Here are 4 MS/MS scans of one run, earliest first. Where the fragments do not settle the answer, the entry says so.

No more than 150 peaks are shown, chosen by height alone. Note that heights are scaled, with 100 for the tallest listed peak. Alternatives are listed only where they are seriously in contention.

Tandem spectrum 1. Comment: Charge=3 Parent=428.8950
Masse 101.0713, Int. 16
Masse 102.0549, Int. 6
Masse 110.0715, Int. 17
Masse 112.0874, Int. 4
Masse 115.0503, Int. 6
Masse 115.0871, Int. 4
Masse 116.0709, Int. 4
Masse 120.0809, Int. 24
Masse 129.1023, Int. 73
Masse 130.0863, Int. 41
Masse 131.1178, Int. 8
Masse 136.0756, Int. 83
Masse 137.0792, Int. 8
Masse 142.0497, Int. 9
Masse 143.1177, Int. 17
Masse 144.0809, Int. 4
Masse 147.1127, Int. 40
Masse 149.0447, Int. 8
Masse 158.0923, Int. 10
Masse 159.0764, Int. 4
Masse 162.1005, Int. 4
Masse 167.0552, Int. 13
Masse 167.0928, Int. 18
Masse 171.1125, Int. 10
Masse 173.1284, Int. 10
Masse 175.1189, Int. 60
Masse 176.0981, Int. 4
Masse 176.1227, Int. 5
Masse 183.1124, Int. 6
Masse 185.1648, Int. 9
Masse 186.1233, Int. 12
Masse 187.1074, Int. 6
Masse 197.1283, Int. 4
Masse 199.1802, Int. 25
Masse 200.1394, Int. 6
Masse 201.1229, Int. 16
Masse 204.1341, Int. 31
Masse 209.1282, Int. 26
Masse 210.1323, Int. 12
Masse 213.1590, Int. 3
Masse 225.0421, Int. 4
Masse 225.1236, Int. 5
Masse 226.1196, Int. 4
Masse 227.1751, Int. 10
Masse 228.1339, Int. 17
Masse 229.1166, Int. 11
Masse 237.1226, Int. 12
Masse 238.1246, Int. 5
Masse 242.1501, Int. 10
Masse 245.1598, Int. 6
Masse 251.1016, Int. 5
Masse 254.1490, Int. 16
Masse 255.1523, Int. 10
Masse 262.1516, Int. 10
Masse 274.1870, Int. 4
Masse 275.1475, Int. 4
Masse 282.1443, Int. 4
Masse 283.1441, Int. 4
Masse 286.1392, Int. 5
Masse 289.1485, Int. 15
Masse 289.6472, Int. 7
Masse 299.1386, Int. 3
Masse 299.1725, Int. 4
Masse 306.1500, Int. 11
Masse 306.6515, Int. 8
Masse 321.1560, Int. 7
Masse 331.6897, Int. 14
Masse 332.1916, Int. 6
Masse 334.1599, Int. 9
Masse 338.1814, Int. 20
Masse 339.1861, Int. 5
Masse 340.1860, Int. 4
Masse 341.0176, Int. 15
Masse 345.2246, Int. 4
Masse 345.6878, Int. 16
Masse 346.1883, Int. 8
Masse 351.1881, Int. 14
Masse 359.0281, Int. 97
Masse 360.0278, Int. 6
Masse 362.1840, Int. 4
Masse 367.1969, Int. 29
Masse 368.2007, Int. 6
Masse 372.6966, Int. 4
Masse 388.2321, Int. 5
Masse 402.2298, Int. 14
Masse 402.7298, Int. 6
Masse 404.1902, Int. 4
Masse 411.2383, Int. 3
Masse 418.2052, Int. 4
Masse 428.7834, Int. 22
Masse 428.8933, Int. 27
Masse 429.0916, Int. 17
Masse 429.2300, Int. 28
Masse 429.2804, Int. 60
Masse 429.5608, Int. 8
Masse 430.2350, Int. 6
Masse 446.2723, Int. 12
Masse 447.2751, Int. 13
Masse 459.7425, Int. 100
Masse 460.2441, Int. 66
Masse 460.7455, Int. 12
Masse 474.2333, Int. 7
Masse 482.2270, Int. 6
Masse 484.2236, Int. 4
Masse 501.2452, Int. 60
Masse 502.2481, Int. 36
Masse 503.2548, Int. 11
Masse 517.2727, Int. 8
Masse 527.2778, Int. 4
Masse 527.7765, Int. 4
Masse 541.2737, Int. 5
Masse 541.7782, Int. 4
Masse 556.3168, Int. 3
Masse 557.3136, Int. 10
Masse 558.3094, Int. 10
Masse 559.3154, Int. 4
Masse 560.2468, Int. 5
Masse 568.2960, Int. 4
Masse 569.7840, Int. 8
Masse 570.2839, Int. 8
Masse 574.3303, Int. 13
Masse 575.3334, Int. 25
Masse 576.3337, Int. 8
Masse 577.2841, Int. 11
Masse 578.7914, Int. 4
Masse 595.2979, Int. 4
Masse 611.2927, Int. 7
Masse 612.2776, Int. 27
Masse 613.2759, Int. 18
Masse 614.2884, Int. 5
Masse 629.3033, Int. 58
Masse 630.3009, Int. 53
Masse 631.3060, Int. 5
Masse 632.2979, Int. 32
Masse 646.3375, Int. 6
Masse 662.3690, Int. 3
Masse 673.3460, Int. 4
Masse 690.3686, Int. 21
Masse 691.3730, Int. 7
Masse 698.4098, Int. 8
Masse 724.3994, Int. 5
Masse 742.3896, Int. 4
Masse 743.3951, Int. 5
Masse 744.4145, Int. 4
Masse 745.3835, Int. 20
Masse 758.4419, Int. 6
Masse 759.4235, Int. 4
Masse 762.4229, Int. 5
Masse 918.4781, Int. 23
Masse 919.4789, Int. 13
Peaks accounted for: 102.0549: E immonium; 110.0715: H immonium; 112.0874: R-NH3 immonium; 129.1023: y1-H2O; 130.0863: y1-NH3; 136.0756: Y immonium; 137.0792: Y immonium iso1; 147.1127: y1; 167.0928: a1; 176.0981: b2++; 186.1233: y2-H2O; 187.1074: y2-NH3; 204.1341: y2; 289.1485: b4++; 289.6472: b4++ iso1; 334.1599: b2-NH3; 340.1860: PEL internal; 345.6878: b5++; 346.1883: b5++ iso1; 351.1881: b2; 367.1969: y3; 368.2007: y3 iso1; 402.2298: b6++; 402.7298: b6++ iso1; 428.8933: precursor+++; 429.2300: precursor+++ iso1; 429.5608: precursor+++ iso2; 459.7425: b7++; 460.2441: b7++ iso1; 460.7455: b7++ iso2; 482.2270: y4; 541.2737: b8++; 541.7782: b8++ iso1; 568.2960: PELID internal; 569.7840: b9++; 570.2839: b9++ iso1; 577.2841: b4; 662.3690: a5; 673.3460: b5-NH3; 690.3686: b5; 691.3730: b5 iso1; 918.4781: b7; 919.4789: b7 iso1
Best hit: H[Carbamidomethyl]RPELIDYGK
Est. probability: 0.70
Next best: something unlisted (0.30)

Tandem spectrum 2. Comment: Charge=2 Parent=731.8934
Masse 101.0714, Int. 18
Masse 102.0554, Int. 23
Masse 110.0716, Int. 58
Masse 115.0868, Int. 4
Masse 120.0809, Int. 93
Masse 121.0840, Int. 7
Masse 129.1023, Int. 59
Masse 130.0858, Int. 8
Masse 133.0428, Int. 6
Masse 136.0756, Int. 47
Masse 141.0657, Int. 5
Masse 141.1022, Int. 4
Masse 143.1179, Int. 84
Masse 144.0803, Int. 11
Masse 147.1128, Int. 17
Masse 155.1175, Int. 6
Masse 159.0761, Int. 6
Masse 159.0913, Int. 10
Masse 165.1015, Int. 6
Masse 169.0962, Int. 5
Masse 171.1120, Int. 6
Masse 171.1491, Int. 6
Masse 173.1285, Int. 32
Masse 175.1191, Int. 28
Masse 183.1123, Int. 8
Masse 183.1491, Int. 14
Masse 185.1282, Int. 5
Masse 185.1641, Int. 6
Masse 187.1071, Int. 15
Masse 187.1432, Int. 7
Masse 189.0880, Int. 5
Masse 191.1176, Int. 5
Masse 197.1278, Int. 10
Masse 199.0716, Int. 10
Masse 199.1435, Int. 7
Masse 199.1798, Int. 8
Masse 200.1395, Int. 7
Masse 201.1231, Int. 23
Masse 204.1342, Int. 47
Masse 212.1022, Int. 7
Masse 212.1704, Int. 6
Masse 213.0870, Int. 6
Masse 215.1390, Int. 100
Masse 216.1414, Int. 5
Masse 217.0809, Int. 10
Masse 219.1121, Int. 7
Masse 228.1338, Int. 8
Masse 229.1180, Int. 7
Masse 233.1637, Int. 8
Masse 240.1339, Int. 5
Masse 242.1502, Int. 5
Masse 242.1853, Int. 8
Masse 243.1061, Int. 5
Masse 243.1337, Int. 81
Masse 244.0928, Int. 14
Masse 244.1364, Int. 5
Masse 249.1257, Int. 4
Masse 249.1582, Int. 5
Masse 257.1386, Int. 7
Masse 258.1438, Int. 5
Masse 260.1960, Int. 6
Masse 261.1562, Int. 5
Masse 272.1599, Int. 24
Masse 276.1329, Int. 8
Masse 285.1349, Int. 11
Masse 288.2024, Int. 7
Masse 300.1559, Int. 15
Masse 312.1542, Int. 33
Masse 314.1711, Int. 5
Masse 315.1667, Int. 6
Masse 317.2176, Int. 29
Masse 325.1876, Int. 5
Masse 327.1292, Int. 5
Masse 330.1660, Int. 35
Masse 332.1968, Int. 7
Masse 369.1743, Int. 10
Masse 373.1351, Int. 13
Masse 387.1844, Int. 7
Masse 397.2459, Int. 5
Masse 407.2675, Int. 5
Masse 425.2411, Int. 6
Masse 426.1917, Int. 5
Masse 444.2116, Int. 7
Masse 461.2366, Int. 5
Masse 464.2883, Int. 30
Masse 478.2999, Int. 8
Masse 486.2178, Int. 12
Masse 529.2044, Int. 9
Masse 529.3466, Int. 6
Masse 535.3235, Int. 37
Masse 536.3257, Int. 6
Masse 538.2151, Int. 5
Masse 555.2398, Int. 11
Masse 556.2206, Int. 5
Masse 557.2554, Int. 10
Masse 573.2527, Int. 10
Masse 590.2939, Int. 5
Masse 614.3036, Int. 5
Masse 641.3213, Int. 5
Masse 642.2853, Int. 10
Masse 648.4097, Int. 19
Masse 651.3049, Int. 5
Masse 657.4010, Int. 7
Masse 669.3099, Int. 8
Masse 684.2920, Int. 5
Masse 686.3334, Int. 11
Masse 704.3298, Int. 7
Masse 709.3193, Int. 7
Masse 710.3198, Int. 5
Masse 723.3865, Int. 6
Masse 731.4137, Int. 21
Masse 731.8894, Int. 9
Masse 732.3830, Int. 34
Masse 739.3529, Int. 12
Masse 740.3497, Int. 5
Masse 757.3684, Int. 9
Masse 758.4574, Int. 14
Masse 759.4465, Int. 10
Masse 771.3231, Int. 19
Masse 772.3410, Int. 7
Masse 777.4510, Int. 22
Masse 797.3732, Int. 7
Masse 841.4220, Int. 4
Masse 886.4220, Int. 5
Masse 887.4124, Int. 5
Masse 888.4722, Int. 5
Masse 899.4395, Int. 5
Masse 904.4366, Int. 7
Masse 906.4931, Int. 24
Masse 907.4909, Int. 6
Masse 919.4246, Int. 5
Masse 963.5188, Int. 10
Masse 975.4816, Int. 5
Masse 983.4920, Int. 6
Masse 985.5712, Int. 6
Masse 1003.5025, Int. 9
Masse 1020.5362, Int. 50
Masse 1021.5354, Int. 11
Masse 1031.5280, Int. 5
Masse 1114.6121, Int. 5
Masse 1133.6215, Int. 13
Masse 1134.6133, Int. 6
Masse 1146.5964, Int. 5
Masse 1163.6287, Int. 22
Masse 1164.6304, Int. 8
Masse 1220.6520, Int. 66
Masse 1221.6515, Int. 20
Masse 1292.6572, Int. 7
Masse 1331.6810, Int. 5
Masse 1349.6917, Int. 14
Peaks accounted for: no assignments
Best hit: not identified

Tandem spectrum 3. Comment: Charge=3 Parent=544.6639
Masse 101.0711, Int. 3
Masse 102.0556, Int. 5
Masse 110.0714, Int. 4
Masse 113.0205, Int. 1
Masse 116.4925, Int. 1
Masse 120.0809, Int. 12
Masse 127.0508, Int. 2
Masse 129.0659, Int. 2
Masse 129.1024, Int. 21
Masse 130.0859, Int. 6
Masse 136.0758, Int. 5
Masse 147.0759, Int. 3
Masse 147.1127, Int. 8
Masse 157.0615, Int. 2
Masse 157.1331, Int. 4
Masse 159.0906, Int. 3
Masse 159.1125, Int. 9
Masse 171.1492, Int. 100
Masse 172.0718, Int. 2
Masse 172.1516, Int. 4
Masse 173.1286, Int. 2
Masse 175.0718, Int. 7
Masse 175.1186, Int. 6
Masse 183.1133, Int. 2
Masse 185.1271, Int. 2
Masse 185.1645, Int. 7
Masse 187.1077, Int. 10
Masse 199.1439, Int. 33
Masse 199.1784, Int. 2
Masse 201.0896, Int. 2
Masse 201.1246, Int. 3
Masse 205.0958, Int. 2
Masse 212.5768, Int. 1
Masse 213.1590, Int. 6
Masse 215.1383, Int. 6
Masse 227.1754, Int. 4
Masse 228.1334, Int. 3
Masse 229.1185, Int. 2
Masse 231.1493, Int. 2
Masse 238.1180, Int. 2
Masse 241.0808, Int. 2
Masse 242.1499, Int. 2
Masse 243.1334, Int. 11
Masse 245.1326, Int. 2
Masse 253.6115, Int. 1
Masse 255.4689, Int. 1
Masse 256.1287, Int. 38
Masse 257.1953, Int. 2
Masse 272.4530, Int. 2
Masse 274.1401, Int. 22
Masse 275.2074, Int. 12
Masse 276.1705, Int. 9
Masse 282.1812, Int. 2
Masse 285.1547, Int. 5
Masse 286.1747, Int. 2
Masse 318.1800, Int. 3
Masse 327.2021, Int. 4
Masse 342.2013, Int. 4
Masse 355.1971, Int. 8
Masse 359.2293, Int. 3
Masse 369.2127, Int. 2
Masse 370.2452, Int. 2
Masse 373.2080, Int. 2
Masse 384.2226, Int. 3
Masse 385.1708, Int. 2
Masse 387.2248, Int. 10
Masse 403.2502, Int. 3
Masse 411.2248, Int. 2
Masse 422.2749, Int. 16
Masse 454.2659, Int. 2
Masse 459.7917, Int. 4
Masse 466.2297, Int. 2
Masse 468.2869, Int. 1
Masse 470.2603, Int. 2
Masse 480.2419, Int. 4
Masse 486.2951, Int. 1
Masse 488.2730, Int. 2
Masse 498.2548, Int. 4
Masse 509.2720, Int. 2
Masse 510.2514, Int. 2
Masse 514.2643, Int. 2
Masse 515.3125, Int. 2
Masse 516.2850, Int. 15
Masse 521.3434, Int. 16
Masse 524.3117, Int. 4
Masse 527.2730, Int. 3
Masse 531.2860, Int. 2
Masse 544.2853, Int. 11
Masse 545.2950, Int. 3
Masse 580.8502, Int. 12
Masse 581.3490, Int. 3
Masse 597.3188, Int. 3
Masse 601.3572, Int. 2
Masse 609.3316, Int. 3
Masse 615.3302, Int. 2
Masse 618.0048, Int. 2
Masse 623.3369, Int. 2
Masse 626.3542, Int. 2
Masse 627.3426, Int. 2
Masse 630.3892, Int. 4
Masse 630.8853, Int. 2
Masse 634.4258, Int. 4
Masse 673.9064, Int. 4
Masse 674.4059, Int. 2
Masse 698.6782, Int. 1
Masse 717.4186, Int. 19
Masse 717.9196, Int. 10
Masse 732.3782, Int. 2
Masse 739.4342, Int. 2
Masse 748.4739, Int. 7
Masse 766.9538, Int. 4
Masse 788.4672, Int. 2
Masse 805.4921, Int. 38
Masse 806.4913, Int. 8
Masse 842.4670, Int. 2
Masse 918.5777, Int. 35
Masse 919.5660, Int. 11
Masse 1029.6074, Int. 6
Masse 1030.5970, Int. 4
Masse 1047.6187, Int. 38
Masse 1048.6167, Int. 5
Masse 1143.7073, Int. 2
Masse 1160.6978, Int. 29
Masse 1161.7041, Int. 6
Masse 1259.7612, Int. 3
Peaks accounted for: 120.0809: F immonium; 129.1024: y1-H2O; 130.0859: y1-NH3; 147.0759: SS-CO internal; 147.1127: y1; 157.0615: SS-H2O internal; 159.1125: VS-CO internal; 171.1492: a2; 172.0718: GN internal; 172.1516: a2 iso1; 175.0718: SS internal; 185.1645: VL-CO internal; 187.1077: VS internal; 199.1439: b2; 213.1590: VL internal; 215.1383: LQ[Deamidated]-CO internal; 228.1334: NI internal; 243.1334: LQ[Deamidated] internal; 256.1287: VSS-H2O internal; 257.1953: y2-H2O; 274.1401: VSS internal; 275.2074: y2; 276.1705: FK internal; 285.1547: LGN internal; 286.1747: b3; 327.2021: NIV internal; 342.2013: VLQ[Deamidated] internal; 355.1971: b4-H2O; 373.2080: b4; 384.2226: GNIV internal; 387.2248: SSVL internal; 403.2502: y7++; 422.2749: y3; 454.2659: b5-H2O; 459.7917: y8++; 521.3434: y4; 524.3117: y9++; 580.8502: y10++; 581.3490: y10++ iso1; 630.3892: y11++; 630.8853: y11++ iso1; 634.4258: y5; 673.9064: y12++; 674.4059: y12++ iso1; 717.4186: y13++; 717.9196: y13++ iso1; 748.4739: y6; 766.9538: y14++; 788.4672: y7-NH3; 805.4921: y7; 806.4913: y7 iso1; 918.5777: y8; 1030.5970: y9-NH3; 1047.6187: y9; 1048.6167: y9 iso1; 1160.6978: y10; 1161.7041: y10 iso1; 1259.7612: y11
Best hit: VVSSVLQ[Deamidated]LGNIVFKK
Est. probability: 0.99
Modified residues: deamidation on Q7 | Calculated mass: 1630.9658 Da | Precursor mass error: +2.5 ppm | Backbone bonds with an ion: 14 of 14

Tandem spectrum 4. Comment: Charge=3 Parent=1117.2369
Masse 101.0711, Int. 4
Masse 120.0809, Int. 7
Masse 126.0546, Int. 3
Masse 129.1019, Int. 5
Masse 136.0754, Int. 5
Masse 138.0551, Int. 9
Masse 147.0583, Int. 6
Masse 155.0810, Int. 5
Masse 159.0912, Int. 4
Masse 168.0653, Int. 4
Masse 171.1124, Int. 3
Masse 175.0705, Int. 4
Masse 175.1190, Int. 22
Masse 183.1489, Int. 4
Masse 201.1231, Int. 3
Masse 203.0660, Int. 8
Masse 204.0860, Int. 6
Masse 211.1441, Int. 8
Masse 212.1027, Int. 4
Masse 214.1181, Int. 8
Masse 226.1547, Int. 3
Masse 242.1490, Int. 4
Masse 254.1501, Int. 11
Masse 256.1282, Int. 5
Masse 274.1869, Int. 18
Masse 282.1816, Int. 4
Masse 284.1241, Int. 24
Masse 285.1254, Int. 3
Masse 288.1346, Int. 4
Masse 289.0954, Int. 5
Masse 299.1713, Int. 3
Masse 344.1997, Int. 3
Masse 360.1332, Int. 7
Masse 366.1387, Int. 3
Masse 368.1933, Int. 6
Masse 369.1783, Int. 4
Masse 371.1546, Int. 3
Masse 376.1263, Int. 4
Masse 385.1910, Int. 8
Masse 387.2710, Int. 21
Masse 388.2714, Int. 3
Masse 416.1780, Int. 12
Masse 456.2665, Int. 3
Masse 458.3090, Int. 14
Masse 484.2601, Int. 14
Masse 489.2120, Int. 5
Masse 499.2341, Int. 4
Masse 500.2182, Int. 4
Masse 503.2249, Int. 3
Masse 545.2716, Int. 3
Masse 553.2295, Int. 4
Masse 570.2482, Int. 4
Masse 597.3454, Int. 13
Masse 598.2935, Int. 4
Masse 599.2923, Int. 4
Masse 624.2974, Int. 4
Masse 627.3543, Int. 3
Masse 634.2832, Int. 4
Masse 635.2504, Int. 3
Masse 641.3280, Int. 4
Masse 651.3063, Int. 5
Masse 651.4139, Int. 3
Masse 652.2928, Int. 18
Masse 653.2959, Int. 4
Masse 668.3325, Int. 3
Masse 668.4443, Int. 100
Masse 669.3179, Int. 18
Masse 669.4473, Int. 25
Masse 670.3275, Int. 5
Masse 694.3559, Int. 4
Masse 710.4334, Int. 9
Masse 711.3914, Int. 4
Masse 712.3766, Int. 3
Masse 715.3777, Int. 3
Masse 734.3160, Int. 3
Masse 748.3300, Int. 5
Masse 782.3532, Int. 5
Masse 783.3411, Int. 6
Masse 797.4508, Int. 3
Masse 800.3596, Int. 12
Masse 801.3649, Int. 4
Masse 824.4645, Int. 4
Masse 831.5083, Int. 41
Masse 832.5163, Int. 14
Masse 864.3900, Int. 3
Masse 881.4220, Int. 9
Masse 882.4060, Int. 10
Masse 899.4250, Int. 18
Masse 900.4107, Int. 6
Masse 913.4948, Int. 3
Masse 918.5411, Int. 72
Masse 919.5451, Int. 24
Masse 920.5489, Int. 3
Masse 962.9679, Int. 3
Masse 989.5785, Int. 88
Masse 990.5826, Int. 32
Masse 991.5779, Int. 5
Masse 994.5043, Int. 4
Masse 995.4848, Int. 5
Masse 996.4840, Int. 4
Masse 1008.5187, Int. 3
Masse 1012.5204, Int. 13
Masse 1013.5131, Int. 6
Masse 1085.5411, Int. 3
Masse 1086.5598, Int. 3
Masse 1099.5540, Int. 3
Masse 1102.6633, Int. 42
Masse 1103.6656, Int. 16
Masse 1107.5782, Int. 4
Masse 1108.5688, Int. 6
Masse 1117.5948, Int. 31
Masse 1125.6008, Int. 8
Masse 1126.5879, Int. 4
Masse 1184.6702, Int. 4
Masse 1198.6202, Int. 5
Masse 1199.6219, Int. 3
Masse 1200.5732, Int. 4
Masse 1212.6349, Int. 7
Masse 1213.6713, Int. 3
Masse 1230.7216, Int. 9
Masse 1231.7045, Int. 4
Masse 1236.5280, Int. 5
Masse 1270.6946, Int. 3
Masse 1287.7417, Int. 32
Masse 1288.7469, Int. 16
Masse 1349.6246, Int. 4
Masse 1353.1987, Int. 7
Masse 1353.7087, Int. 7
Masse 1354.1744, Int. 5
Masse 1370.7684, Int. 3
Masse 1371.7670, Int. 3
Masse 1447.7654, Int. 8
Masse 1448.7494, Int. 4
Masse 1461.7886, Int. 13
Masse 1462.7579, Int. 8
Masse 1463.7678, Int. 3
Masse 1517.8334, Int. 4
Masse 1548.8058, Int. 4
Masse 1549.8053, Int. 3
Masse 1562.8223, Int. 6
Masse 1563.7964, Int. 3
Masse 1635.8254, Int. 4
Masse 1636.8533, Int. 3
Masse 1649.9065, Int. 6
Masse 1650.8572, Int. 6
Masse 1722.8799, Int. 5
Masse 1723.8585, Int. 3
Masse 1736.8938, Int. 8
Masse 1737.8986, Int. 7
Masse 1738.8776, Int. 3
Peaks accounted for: 101.0711: Q immonium; 136.0754: Y immonium; 155.0810: PG internal; 175.0705: a2; 175.1190: y1; 183.1489: PL-CO internal; 201.1231: LS internal; 203.0660: b2; 211.1441: PL internal; 212.1027: NP internal; 214.1181: VN internal; 242.1490: QL internal; 254.1501: PGV internal; 274.1869: y2; 282.1816: PLA internal; 284.1241: b3-H2O; 285.1254: b3-H2O iso1; 289.0954: C[Carbamidomethyl]GA internal; 299.1713: GQL internal; 344.1997: MVL internal; 360.1332: C[Propionamide]GQ internal; 368.1933: VNPG internal; 376.1263: SC[Carbamidomethyl]GA internal; 385.1910: PGVM internal; 387.2710: y3; 388.2714: y3 iso1; 416.1780: b4; 458.3090: y4; 484.2601: PGVMV internal; 553.2295: b6-NH3; 570.2482: b6; 597.3454: PGVMVL internal; 641.3280: a7; 651.3063: b7-H2O; 651.4139: y6-NH3; 652.2928: b7-NH3; 653.2959: b7-NH3 iso1; 668.4443: y6; 669.3179: b7; 669.4473: y6 iso1; 670.3275: b7 iso1; 782.3532: b8-H2O; 783.3411: b8-NH3; 800.3596: b8; 801.3649: b8 iso1; 831.5083: y7; 832.5163: y7 iso1; 881.4220: b9-H2O; 882.4060: b9-NH3; 899.4250: b9; 918.5411: y8; 919.5451: y8 iso1; 920.5489: y8 iso2; 989.5785: y9; 990.5826: y9 iso1; 991.5779: y9 iso2; 994.5043: b10-H2O; 995.4848: b10-NH3; 996.4840: b10-NH3 iso1; 1012.5204: b10; 1102.6633: y10; 1103.6656: y10 iso1; 1107.5782: b11-H2O; 1108.5688: b11-NH3; 1125.6008: b11; 1212.6349: b12; 1230.7216: y11; 1287.7417: y12; 1288.7469: y12 iso1; 1461.7886: y13; 1562.8223: y14; 1736.8938: y16; 1737.8986: y16 iso1
Best hit: DSVNPGVMVLLSC[Carbamidomethyl]GALSSTC[Propionamide]GQLASYPLALVR
Est. probability: 0.90
Modified residues: carbamidomethylation on C13 and propionamide on C20 | Calculated mass: 3348.6880 Da | Precursor mass error: +0.3 ppm | Backbone bonds with an ion: 23 of 31

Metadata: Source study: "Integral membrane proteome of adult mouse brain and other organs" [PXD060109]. Sample: Mus musculus. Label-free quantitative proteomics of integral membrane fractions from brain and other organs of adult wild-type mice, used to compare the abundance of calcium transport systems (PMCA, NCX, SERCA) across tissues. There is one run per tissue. Digestion: trypsin.